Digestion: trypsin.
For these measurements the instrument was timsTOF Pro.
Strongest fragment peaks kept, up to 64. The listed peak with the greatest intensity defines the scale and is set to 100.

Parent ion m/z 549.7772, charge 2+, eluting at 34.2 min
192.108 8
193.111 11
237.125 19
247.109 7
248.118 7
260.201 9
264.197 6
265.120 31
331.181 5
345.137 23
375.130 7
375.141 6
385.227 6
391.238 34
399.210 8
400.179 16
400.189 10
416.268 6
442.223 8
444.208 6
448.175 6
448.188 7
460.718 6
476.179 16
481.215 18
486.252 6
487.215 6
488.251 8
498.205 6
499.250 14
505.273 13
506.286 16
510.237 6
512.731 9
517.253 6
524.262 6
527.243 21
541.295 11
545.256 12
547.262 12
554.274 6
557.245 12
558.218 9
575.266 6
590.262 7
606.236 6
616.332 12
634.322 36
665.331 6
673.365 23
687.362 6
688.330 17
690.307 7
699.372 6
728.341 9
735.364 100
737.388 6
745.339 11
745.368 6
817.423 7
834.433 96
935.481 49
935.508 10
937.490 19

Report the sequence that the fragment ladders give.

With a charge of 2+, the precursor at m/z 549.7772 amounts to 1097.540 Da as a neutral molecule.

y series, read from the C-terminus, starting from water plus a proton (19.018):
y2 260.201: +241.183 = a gap that fits K + L/I (order open)
y3 391.238: +131.037 = M
y4 505.273: +114.035 = N
y5 634.322: +129.049 = E
y6 735.364: +101.042 = T
y7 834.433: +99.069 = V
y8 935.481: +101.048 = T
Difference between MH+ and the last y ion: 163.07 = Y

Together the steps give YTVTENM{241.183}, with each open stretch written as its mass.

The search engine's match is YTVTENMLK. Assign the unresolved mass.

LK weighs 241.179, for the gap of 241.183.
Peptide mass: 1097.543 Da (calculated).

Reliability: 99%
Peak labels:
- 260.201: y2
- 391.238: y3
- 505.273: y4
- 634.322: y5
- 735.364: y6
- 834.433: y7
- 935.481: y8
- 265.120: b2
- 488.251: y4-NH3
- 817.423: y7-NH3
- 247.109: b2-H2O
- 690.307: b6-H2O
- 237.125: a2
- 345.137: int. TEN
- 375.130: int. ENM
- 444.208: int. VTEN
- 476.179: int. TENM